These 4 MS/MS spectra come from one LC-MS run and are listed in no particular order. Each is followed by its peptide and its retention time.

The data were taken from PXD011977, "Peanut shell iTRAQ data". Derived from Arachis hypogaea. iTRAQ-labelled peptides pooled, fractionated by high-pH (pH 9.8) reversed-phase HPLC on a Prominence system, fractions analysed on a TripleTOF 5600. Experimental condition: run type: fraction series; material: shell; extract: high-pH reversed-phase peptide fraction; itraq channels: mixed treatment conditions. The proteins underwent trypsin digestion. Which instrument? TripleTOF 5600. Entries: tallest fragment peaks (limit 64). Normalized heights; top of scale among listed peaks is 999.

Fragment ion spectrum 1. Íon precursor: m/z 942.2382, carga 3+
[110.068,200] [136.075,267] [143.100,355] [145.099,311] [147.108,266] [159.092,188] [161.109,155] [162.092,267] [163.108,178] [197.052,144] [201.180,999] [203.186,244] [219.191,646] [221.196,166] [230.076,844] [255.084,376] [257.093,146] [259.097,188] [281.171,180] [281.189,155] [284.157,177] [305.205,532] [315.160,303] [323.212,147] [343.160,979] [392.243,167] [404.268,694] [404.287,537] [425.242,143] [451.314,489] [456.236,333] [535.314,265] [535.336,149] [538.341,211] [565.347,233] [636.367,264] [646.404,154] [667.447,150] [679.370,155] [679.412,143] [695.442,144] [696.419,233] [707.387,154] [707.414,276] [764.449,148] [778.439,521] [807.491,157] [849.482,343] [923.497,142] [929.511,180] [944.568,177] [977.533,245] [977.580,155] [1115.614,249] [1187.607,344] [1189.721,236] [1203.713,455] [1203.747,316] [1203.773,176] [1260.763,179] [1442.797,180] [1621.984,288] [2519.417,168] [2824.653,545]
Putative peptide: (itraq8)-VMTAAAQLVK(itraq8)PVSLELGGK(itraq8), probability 0.99
Ions assigned:
404.287: b1
778.439: b5
451.314: y1
1203.713: y9
849.482: b6
1621.984: b10
707.414: b4
535.314: b2
636.367: b3
977.533: b7
284.157: internal PVS
944.568: b13-NH3^2
807.491: y5
679.412: a4
Recorded at 45.4 min

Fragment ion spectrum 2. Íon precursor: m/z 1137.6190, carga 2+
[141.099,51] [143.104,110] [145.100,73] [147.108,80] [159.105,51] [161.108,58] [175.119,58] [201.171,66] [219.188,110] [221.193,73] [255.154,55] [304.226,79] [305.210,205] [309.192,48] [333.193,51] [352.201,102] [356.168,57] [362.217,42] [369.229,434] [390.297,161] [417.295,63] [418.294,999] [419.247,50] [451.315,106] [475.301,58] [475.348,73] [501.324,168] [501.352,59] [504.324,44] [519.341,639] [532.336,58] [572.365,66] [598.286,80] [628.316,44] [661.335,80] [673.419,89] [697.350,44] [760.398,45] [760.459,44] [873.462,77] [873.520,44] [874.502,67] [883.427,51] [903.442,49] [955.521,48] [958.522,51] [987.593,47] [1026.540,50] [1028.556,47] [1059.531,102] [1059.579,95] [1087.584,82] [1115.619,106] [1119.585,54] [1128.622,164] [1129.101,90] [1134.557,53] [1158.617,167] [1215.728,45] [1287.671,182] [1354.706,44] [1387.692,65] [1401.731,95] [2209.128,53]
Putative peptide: (itraq8)-ITPGSNIEVGELVYEPPR, probability 0.99
Ions assigned:
418.294: b1
519.341: b2
369.229: y3
1287.671: y11
501.324: b2-H2O
1158.617: y10
1128.622: precursor-H2O^2
390.297: a1
1059.531: y9
352.201: y3-NH3
1401.731: b11
1129.101: precursor-NH3^2
673.419: b4
598.286: internal PGSNIE
661.335: y5
874.502: b6
175.119: y1
987.593: b7
760.398: y6
760.459: b5
Recorded at 32.7 min

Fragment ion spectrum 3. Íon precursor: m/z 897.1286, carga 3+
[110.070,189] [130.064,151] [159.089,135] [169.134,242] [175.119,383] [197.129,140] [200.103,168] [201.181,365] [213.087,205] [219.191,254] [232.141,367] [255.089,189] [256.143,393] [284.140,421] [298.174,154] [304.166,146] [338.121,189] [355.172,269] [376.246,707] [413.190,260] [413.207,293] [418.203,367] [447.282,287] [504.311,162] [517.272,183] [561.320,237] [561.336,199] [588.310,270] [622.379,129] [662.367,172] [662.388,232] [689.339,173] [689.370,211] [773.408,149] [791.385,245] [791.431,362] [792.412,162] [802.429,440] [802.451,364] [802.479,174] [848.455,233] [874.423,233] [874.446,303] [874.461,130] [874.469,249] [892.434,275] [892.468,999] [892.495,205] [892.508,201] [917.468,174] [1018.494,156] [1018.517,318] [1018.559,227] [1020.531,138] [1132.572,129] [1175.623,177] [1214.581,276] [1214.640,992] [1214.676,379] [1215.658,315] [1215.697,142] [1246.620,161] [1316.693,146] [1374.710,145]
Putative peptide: (itraq8)-AAGGTETPWAQTPVTDLTAVGEGR, probability 0.99
Ions assigned:
892.468: b7
1214.640: y12
376.246: b1
284.140: internal PW
256.143: internal PW-CO
175.119: y1
232.141: y2
418.203: y4
802.451: y8
791.431: b6
1018.517: y10
447.282: b2
588.310: y6
169.134: internal PV-CO
689.370: y7
561.336: b4
517.272: y5
1175.623: b9
917.468: y9
662.367: b5
200.103: internal AQ
504.311: b3
1246.620: b10
298.174: internal TPV
773.408: b6-H2O
1374.710: b11
197.129: internal PV
159.089: imm. W
874.461: b7-H2O
Recorded at 35.2 min

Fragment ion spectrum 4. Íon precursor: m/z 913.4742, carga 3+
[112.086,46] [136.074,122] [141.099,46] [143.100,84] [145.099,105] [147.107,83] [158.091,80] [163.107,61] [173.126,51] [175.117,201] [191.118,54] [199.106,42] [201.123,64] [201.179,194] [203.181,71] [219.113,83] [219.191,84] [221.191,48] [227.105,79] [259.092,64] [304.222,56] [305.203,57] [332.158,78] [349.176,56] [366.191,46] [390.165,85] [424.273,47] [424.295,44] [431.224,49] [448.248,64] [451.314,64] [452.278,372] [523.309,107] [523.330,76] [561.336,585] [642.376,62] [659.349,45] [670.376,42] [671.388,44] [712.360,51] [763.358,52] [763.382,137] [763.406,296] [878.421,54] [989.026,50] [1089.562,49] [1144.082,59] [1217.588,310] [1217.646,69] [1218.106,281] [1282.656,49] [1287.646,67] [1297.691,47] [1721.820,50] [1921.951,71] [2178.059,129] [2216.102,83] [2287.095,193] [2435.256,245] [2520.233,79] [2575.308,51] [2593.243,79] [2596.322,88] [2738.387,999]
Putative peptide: (itraq8)-FAFFSLGRPEYLQDSDIVSSR, probability 0.99
Ions assigned:
2738.387: precursor
561.336: y5
452.278: b1
763.406: y7
175.117: y1
2287.095: y20
2178.059: b16
136.074: imm. Y
523.309: b2
390.165: internal PEY
2216.102: y19
158.091: y1-NH3
332.158: y3-NH3
1921.951: y17
448.248: y4
642.376: a3
1144.082: y20^2
349.176: y3
878.421: y8
1721.820: y15
1089.562: b16^2
1282.656: b20^2
431.224: y4-NH3
112.086: imm. R-NH3
424.295: a1
670.376: b3
Recorded at 46.2 min